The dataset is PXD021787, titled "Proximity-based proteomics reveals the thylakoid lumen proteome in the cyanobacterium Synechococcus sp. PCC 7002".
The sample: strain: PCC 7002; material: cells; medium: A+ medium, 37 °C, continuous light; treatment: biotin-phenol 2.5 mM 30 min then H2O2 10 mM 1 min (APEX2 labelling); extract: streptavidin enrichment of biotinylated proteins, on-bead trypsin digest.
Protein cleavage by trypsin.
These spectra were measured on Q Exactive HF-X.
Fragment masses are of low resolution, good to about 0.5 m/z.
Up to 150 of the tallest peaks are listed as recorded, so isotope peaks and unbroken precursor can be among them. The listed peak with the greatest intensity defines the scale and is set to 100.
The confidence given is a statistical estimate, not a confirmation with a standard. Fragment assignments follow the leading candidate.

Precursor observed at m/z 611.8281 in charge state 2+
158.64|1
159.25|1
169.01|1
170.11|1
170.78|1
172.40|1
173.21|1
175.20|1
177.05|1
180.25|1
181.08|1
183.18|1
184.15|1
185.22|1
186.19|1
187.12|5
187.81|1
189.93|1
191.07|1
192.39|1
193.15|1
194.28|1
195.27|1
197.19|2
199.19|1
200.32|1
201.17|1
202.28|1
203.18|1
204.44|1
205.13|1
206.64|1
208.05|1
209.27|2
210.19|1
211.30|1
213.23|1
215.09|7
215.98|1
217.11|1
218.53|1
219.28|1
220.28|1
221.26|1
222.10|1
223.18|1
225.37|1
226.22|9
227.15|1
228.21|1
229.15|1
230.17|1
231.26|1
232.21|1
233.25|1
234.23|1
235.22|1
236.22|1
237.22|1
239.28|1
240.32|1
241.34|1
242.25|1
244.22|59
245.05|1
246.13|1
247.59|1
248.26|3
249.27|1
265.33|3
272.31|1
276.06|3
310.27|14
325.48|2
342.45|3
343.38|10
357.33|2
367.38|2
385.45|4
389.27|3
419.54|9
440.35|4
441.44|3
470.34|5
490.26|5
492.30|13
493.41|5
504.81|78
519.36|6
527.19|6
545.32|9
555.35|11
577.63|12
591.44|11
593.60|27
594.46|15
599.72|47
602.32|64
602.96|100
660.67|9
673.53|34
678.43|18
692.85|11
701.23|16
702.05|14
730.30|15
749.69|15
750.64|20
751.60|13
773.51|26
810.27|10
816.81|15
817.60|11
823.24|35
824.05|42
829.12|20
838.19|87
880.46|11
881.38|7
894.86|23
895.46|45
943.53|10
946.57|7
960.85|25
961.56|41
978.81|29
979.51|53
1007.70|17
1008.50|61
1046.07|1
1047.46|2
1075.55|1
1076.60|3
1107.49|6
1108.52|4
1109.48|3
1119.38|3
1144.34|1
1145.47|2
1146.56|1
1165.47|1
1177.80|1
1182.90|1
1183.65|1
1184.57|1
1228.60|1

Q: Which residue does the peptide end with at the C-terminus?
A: That is lysine (K).

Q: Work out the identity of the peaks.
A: 244.22 is y2 +PK, 343.38 is y3 +V, 490.26 is y4 +F, 591.44 is y5 +T, 678.43 is y6 +S, 895.46 is y8 +GC[+57.0215], 1008.50 is y9 +L, 504.81 is y9++, 555.35 is y10++ +T, 215.09 is b2 +LT, 385.45 is b4 +LG, 545.32 is b5 +C[+57.0215], 880.46 is b8 +STF, 979.51 is b9 +V, 1076.60 is b10 +P, 226.22 is y2-H2O, 197.19 is b2-H2O, 310.27 is b3-H2O, 367.38 is b4-H2O, 527.19 is b5-H2O, 961.56 is b9-H2O, 187.12 is a2, 357.33 is a4, 602.96 is p-H2O++, 881.38 is b8 iso1

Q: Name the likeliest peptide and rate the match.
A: LTLGC[+57.0215]STFVPK, probability 99%